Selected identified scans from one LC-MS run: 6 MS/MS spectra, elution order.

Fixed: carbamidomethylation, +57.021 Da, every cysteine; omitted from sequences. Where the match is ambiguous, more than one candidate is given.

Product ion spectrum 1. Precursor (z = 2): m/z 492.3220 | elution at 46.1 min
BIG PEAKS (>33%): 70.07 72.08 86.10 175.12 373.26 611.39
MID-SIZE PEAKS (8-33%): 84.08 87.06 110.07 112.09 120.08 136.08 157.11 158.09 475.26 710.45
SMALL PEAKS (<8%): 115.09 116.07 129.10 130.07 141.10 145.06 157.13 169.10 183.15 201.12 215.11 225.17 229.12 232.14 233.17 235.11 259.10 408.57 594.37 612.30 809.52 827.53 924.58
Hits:
1. RLLIDVVR: 0.98
Theoretical neutral mass: 982.6287 Da
Bond coverage: 4 of 7
Fragment matches: immonium V (72.08); immonium L/I (86.10); immonium R-NH3 (112.09); y1-H2O (157.11); y1-NH3 (158.09); y1 (175.12); internal ID-CO (201.12); internal ID (229.12); y3 (373.26); b5-NH3 (594.37); b5 (611.39); b6 (710.45); b7 (809.52); y7 (827.53)

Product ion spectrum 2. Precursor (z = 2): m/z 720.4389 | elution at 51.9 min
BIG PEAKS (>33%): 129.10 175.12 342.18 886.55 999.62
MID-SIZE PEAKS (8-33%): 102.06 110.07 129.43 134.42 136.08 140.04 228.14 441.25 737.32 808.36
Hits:
1. INNVLGQALLTKR: 0.90
Theoretical neutral mass: 1438.8620 Da
Bond coverage: 5 of 12
Fragment matches: y1 (175.12); b2 (228.14); b3 (342.18); b4 (441.25); y8 (886.55); y9 (999.62)

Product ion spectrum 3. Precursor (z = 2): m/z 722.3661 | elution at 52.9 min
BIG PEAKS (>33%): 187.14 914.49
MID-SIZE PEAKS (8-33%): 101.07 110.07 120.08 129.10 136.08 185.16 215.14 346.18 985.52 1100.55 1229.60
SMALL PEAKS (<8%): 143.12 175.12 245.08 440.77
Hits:
1. TLEDAPCIVVGNR: 0.99
Theoretical neutral mass: 1442.7188 Da
Bond coverage: 6 of 12
Fragment matches: y1 (175.12); a2 (187.14); b2 (215.14); internal ED (245.08); y3 (346.18); y8 (914.49); y9 (985.52); y10 (1100.55); y11 (1229.60)

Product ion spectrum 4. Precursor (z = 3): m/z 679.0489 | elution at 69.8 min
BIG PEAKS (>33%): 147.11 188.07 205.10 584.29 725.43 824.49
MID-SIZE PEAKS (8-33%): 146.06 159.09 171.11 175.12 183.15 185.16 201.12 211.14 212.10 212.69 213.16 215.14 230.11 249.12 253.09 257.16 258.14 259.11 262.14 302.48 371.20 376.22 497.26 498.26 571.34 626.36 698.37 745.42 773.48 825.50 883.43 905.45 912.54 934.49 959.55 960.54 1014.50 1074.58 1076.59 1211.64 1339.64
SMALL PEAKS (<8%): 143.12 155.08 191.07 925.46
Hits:
1. RVDAIAVVHDTLAQGLTQK: 0.99
Theoretical neutral mass: 2034.1222 Da
Bond coverage: 9 of 18
Fragment matches: y1 (147.11); y2-H2O (257.16); y2-NH3 (258.14); b3 (371.20); y3 (376.22); b6 (626.36); b7 (725.43); y7 (745.42); b8 (824.49); y9 (959.55); y10 (1074.58); b10 (1076.59); y11 (1211.64)

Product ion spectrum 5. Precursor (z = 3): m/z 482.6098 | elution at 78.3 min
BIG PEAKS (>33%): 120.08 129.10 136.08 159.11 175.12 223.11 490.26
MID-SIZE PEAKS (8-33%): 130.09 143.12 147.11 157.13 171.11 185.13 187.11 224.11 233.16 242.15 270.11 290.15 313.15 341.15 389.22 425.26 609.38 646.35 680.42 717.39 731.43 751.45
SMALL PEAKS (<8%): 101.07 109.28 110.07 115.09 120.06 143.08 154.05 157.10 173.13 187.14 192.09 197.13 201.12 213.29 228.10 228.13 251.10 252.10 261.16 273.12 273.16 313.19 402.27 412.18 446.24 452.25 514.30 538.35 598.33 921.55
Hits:
1. FIQGLGLAGVTVDR: 0.99
Theoretical neutral mass: 1444.8038 Da
Bond coverage: 8 of 13
Fragment matches: immonium Q (101.07); immonium F (120.08); y1 (175.12); internal GLG (228.13); a2 (233.16); internal GLA (242.15); b2 (261.16); y2-NH3 (273.12); y2 (290.15); b3 (389.22); b4 (446.24); y4 (490.26); b6-H2O (598.33); y6 (646.35); y7 (717.39)

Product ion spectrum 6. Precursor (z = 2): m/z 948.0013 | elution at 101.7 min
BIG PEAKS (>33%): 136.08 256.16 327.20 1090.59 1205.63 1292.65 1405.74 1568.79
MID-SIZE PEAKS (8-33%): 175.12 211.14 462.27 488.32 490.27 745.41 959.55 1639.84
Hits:
1. AALAYLSDMTIQESILR: 0.99
Theoretical neutral mass: 1893.9870 Da
Bond coverage: 10 of 16
Fragment matches: immonium Y (136.08); y1 (175.12); b3 (256.16); b4 (327.20); a5 (462.27); y4 (488.32); b5 (490.27); y6 (745.41); y8 (959.55); y9 (1090.59); y10 (1205.63); y11 (1292.65); y12 (1405.74); y13 (1568.79); y14 (1639.84)

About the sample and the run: This sample is of Microbacterium sp. origin. Recorded for this sample: strain: HG3. Protein digestion was performed with trypsin. MS instrument: Q Exactive HF.